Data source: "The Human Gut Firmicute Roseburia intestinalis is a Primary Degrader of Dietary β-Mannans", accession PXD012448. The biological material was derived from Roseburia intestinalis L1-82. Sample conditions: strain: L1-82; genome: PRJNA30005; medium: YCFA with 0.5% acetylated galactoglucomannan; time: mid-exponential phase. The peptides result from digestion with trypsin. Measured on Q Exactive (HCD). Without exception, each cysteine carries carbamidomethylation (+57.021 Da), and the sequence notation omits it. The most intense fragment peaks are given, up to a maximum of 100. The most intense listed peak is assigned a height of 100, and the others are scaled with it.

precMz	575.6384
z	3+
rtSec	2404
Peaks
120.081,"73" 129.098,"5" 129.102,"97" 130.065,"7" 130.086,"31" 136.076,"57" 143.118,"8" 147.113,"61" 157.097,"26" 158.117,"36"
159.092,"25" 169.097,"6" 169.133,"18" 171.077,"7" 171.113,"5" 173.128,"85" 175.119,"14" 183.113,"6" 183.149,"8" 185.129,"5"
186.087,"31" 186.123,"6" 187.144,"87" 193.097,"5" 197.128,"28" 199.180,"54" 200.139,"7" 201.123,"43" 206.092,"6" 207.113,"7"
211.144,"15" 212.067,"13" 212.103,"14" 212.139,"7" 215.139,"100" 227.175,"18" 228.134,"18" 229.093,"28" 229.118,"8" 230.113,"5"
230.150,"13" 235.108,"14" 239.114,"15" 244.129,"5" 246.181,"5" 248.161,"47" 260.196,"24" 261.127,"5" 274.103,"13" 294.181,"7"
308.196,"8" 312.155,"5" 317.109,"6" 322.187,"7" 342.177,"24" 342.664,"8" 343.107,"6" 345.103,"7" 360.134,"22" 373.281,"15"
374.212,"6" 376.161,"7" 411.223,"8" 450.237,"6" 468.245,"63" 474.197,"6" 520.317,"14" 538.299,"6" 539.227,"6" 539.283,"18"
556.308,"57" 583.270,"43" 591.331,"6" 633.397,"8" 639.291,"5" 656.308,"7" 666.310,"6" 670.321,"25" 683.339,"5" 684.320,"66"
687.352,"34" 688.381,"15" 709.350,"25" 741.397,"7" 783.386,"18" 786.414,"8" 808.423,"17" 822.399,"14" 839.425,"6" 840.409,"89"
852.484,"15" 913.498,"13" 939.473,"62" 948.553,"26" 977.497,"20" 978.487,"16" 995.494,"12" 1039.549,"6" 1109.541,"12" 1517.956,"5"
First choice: TLINNMVVGVTN[Deamidated]GYTK
Estimated confidence: 0.99
Not ruled out: none
PTMs: deamidation on N12; Theoretical neutral mass: 1723.8815 Da; Error: +6.9 ppm; Cleavages seen: 12 of 15; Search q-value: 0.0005; Order taken from the database: T1-L2, I3-N5
Assigned peaks: y1-H2O+ 129.10, y1-NH3+ 130.09, imm. Y 136.08, y1+ 147.11, int VG 157.10, int VT-CO 173.13, int VT-H2O 183.11, a2+ 187.14, b2-H2O+ 197.13, int LI-CO 199.18, int IN-CO 200.14, int VT 201.12, b2+ 215.14, int LI 227.18, int IN 228.13, int NN 229.09, y2-H2O+ 230.15, y2+ 248.16, int TN[Deamidated]G 274.10, int INN 342.18, y6++ 342.66, int NNM 360.13, y3+ 411.22, y4-H2O+ 450.24, y4+ 468.25, b5-H2O+ 538.30, b5-NH3+ 539.28, b5+ 556.31, y5+ 583.27, y6-H2O+ 666.31, b6-NH3+ 670.32, y6+ 684.32, b6+ 687.35, y7+ 783.39, b7+ 786.41, y8-H2O+ 822.40, y8+ 840.41, y9+ 939.47